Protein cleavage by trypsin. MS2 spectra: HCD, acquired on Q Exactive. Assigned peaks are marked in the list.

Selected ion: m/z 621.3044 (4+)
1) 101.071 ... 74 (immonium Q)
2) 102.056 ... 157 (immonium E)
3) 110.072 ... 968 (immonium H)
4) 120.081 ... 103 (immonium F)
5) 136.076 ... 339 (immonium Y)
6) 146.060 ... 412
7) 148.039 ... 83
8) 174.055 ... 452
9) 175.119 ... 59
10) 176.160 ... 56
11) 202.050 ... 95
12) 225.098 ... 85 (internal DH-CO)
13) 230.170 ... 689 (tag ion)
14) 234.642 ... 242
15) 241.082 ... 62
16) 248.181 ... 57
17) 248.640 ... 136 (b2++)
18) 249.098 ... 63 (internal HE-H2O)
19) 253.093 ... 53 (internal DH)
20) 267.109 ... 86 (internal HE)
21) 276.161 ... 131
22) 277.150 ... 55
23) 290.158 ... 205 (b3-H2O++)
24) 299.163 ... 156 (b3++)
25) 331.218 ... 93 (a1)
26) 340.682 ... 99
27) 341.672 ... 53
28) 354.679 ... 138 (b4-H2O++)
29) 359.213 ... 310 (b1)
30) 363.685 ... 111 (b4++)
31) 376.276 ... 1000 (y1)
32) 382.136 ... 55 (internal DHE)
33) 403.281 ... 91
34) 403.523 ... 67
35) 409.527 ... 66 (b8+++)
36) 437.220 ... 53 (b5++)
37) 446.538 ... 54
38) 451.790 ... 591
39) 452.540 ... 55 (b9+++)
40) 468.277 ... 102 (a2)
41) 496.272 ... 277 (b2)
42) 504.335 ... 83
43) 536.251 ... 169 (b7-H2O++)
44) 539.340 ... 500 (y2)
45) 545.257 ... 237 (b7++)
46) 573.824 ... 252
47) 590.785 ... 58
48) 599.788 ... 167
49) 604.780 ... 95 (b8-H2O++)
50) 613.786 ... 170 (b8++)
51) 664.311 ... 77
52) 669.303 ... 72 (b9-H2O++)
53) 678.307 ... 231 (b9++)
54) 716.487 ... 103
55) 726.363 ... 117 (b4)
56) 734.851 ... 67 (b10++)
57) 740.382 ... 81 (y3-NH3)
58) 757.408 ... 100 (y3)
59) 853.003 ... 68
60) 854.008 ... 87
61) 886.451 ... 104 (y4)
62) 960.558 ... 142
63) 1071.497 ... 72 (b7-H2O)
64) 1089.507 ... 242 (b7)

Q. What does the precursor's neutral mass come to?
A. By the relation M = (m/z − 1.00728) × 4, M is 2481.188 Da.

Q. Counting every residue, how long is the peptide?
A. Peptide length = 15 residues.

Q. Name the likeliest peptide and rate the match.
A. (tmt)-EHTEFTDHELQEW(diox)YK(tmt) - fairly high

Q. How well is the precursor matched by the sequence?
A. Error +1.2 ppm vs. calculated m/z 621.3036.